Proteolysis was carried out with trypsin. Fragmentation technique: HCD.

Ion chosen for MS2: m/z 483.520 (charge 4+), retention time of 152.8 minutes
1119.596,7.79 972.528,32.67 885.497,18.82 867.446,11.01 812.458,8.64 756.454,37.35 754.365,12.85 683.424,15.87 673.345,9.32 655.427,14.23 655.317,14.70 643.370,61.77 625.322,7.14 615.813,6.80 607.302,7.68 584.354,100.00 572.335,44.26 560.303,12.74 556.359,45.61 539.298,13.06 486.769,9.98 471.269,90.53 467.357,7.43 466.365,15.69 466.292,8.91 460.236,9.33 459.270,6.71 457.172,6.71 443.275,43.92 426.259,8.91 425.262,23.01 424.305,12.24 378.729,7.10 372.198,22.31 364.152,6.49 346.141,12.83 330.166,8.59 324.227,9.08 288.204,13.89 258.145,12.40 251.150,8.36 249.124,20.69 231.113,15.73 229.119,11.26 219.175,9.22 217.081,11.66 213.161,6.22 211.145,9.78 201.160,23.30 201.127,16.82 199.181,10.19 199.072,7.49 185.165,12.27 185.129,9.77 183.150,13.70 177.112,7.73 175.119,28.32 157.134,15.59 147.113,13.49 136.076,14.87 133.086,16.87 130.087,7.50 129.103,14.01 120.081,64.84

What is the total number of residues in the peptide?
Residue count: 17.

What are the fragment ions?
120.08: imm(F)
157.13: int(LA-CO)
175.12: y1
185.13: int(LA)
185.17: int(VL-CO)
199.07: int(SE-H2O)
213.16: int(VL)
217.08: int(SE)
229.12: int(VE)
251.15: int(HL)
258.15: int(TGV)
288.20: y2
330.17: int(SEL)
346.14: int(EFS-H2O)
364.15: int(EFS)
372.20: b4
378.73: y6(2+)
425.26: y3
443.28: a5
471.27: b5
486.77: y8(2+)
556.36: a6
560.30: y9(2+)
572.34: y4
584.35: b6
615.81: y10-H2O(2+)
643.37: y5
655.43: a7
683.42: b7
756.45: y6
812.46: b8
885.50: y7
972.53: y8
1119.60: y9

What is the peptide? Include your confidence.
RGTGVLVEFSELAFHLR
ID confidence: highly likely
Other possibilities: -

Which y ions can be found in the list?
y1, y2, y3, y4, y5, y6, y7, y8 and y9.

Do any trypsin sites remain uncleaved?
It contains 1, located after R1.